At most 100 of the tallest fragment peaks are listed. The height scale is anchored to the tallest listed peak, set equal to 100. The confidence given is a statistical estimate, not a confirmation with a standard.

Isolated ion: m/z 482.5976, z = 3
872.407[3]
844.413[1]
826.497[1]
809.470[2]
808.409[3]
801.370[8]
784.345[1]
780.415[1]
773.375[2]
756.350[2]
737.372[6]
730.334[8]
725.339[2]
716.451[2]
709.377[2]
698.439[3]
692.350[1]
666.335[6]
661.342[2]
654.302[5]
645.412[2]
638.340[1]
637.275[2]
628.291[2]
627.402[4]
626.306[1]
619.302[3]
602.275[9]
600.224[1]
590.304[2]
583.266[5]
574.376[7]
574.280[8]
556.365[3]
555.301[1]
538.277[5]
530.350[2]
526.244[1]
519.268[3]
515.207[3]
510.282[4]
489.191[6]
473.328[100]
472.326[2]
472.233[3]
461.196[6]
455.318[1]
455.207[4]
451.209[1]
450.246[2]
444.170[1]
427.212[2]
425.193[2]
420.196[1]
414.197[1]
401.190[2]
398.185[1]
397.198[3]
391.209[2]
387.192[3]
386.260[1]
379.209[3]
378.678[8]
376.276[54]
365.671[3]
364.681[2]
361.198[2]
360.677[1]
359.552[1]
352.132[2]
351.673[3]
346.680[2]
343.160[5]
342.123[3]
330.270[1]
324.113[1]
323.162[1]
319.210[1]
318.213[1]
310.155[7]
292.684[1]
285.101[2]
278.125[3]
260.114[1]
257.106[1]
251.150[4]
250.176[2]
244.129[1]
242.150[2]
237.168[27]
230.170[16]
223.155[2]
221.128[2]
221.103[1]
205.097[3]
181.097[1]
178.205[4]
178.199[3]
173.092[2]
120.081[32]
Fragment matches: 376.276 [y1], 473.328 [y2], 237.168 [y2++], 574.376 [y3], 645.412 [y4], 716.451 [y5], 205.097 [b2], 352.132 [b3], 489.191 [b4], 602.275 [b5], 730.334 [b6], 365.671 [b6++], 801.370 [b7], 401.190 [b7++], 872.407 [b8], 455.318 [y2-H2O], 556.365 [y3-H2O], 627.402 [y4-H2O], 698.439 [y5-H2O], 826.497 [y6-H2O], 425.193 [b4-CH4SO], 538.277 [b5-CH4SO], 666.335 [b6-CH4SO], 737.372 [b7-CH4SO], 784.345 [b7-NH3], 808.409 [b8-CH4SO], 461.196 [a4], 574.280 [a5], 773.375 [a7], 844.413 [a8], 173.092 [internal AT], 223.155 [internal HL-CO], 242.150 [internal LQ], 244.129 [internal AAT], 251.150 [internal HL], 257.106 [internal M(ox)H-CO], 285.101 [internal M(ox)H], 342.123 [internal GM(ox)H], 379.209 [internal HLQ], 398.185 [internal M(ox)HL], 450.246 [internal HLQA], 455.207 [internal GM(ox)HL], 526.244 [internal M(ox)HLQ], 120.081 [immonium F], 230.170 [tag ion]
Proposed sequence: FGM(ox)HLQAATPK(tmt) (very strong)
Elemental formula: C62[13C]4H105N16[15N]O17S | Calculated monoisotopic mass: 1444.7700 Da | Precursor error: +0.7 ppm | Observed mass: 1444.771 Da | Residues the ladder does not order: F1-G2

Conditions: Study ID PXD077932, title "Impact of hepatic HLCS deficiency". Sample from Mus musculus. Recorded for this sample: run type: fraction series; material: liver; genotype: Hlcs floxed; time: 24 h fasted; tmt mix: eGFP-injected control and iCre-injected Hlcs liver knockout; fraction: 14. Digestion was done with trypsin. Spectra were recorded on Orbitrap Fusion Lumos using HCD fragmentation.